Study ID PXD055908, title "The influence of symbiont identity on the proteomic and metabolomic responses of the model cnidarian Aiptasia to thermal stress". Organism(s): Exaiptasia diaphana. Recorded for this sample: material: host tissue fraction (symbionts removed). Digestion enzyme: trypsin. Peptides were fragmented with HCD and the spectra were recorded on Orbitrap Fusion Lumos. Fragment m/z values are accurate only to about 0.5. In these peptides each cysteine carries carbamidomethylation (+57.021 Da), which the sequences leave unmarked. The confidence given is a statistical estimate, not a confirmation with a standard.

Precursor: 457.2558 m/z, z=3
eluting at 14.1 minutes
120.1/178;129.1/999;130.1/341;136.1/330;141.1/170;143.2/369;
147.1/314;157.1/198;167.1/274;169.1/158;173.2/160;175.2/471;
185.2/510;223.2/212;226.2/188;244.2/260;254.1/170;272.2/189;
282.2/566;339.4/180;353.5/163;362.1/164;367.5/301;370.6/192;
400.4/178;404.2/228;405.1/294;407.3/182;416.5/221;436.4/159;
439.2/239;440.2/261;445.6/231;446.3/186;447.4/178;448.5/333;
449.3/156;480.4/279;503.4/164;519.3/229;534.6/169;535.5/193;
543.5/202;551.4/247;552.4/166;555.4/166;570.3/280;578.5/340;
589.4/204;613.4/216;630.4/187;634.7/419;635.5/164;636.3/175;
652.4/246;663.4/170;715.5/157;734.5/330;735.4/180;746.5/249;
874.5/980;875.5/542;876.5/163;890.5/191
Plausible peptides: {"RPLLATAQNSGNK": "99%"}
Calculated mass: 1368.7474 Da; Backbone bonds with an ion: 8 of 12; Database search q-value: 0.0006; Precursor neutral mass: 1368.746 Da; Stretches of unproven order: R1-P2, A7-Q8, S10-G11
Peak identities: y1 147.1; y4 405.1; y5 519.3; y9 890.5; b2 254.1; b4 480.4; b5 551.4; b6 652.4; b11^2 555.4; y2-NH3 244.2; a2 226.2; a1 or y1-H2O 129.1